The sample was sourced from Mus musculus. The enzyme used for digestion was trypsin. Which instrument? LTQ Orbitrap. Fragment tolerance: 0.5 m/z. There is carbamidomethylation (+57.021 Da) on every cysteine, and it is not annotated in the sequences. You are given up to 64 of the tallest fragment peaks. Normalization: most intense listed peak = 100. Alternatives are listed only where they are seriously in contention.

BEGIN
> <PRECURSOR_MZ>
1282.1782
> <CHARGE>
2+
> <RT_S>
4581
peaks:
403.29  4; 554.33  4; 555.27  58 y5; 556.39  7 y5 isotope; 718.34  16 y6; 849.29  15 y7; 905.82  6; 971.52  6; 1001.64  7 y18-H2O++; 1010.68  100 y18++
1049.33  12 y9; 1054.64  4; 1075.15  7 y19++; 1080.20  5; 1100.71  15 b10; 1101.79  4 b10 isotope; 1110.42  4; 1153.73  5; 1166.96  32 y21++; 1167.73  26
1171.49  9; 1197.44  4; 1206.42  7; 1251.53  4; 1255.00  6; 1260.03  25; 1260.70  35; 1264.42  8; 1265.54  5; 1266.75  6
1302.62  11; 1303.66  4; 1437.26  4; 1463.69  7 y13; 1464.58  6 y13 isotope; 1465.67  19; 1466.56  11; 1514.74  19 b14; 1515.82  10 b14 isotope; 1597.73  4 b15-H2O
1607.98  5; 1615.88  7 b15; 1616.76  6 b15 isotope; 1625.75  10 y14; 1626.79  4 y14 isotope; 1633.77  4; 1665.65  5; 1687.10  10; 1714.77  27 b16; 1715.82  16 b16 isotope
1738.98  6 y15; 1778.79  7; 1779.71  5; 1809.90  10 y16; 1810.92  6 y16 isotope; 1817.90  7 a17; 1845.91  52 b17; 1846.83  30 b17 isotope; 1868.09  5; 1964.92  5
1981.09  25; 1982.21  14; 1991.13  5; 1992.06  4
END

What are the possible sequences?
{"TELAEPIAIR(+6)PTSETVMYPAYAK(+6)": "99%"}

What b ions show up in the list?
b10, b14, b15, b16 and b17.